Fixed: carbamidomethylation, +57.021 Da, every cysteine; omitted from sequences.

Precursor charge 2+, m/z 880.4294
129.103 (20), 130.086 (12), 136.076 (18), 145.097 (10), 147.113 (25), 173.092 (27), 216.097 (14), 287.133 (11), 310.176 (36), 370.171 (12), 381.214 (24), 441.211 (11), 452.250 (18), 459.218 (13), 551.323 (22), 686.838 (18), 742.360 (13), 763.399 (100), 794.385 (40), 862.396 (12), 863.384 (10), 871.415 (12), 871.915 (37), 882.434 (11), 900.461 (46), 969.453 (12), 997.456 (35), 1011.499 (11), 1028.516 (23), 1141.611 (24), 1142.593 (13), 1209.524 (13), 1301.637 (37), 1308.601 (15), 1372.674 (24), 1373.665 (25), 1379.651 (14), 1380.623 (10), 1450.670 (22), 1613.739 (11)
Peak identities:
  147.11 y1 +K
  310.18 y2 +Y
  381.21 y3 +A
  452.25 y4 +A
  551.32 y5 +V
  763.40 y7 +PD
  900.46 y8 +H
  1028.52 y9 +Q
  1141.61 y10 +L
  1301.64 y11 +C
  1372.67 y12 +A
  686.84 y12(2+)
  794.39 y14(2+) +SQ
  173.09 b2 +TA
  459.22 b5 +SQA
  997.46 b9
  1209.52 b11 +PD
  1308.60 b12 +V
  1379.65 b13 +A
  1450.67 b14 +A
  1613.74 b15 +Y
  129.10 y1-H2O
  130.09 y1-NH3
  882.43 y8-H2O
  1011.50 y9-NH3
  742.36 y13-NH3(2+)
  370.17 b4-H2O
  441.21 b5-H2O
  145.10 a2
  969.45 a9
  871.42 precursor-H2O(2+)
  871.92 precursor-NH3(2+)
  216.10 internal SQ
  287.13 internal ASQ
  136.08 immonium Y
Likeliest peptide: TASQACLQHPDVAAYK
Assignment confidence: 99%
Alternatives: none
Mods: only the fixed ones
Chemical formula: C75H118N22O25S
Theoretical neutral mass: 1758.8359 Da
Mass error: +4.7 ppm
Explained intensity: 92%
Backbone bonds with an ion: 12 of 15
Protein match: Catenin alpha-1 (Ctnna1, P26231)

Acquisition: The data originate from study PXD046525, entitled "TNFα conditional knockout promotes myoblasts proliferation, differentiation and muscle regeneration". Sample species: Mus musculus. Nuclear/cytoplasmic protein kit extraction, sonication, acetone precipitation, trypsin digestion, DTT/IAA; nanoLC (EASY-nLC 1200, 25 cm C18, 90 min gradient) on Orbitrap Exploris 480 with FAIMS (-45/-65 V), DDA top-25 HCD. Sample conditions: material: primary myoblasts; genotype: floxed control (Tnf flox); time: 2 days differentiation; extract: cytoplasmic protein fraction. Protease used: trypsin. Acquisition details: instrument Orbitrap Exploris 480, fragmentation HCD.